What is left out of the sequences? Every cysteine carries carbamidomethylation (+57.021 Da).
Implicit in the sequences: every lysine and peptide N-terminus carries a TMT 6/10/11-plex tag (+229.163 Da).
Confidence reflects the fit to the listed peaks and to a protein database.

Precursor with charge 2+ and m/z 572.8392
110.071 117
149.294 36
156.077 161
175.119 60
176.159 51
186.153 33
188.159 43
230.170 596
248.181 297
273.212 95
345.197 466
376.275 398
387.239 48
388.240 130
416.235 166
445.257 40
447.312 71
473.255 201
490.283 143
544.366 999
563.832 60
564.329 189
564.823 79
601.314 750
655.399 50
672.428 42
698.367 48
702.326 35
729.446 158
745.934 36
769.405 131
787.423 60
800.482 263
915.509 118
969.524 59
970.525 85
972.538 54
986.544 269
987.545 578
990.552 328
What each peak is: 230.170 intact tag; 345.197 b1; 376.275 y1; 388.240 a2; 416.235 b2; 445.257 a3; 447.312 y2; 473.255 b3; 544.366 y3; 563.832 precursor-H2O^2+; 564.329 precursor-NH3^2+; 601.314 b4; 655.399 y4-NH3; 672.428 y4; 698.367 b5; 729.446 y5; 769.405 b6; 800.482 y6
Sequences that fit:
#1 DAGQPAK (confidence 0.99)
Modifications: only the fixed ones; Chemical formula: C44[13C]8H87N11[15N]2O15; Precursor error: -1.3 ppm; Intensity explained: 63%; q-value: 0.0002; Taxon: Mus musculus

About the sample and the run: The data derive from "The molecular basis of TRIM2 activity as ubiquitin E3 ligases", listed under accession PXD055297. Species in the dataset: Homo sapiens and Mus musculus. Recorded for this sample: method: TMT isobaric labelling, high pH reversed-phase fractionation, nanoLC-MS/MS DDA; fraction: fraction 7. Enzyme: trypsin. The experiment used HCD for fragmentation.